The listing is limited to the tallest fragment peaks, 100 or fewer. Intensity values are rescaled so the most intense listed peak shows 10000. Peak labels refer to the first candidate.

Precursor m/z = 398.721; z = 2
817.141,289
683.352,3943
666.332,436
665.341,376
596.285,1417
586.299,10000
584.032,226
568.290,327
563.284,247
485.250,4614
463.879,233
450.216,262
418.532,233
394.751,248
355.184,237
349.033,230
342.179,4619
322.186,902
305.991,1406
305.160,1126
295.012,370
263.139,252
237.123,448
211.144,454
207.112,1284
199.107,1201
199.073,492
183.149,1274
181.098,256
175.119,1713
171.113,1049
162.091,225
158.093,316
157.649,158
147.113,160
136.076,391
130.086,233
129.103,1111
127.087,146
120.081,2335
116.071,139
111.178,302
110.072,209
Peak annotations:
- 175.12: y1
- 322.19: y2
- 485.25: y3
- 586.30: y4
- 683.35: y5
- 342.18: y5++
- 211.14: b2
- 158.09: y1-NH3
- 305.16: y2-NH3
- 568.29: y4-H2O
- 665.34: y5-H2O
- 183.15: a2
- 171.11: int(PT-CO)
- 181.10: int(PT-H2O)
- 199.11: int(PT)
- 120.08: immonium F
- 136.08: immonium Y
Proposed peptide: LPTYFR
Posterior probability: 99%
Next best: none in contention
Formula: C39H57N9O9; Calculated monoisotopic mass: 795.4279 Da; Matched intensity: 76%; Bond coverage: 5 of 5; Neutral mass: 795.427 Da; Stretches of unproven order: none

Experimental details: The sample analysed here came from Homo sapiens. Cleavage enzyme: trypsin. Acquired with HCD fragmentation.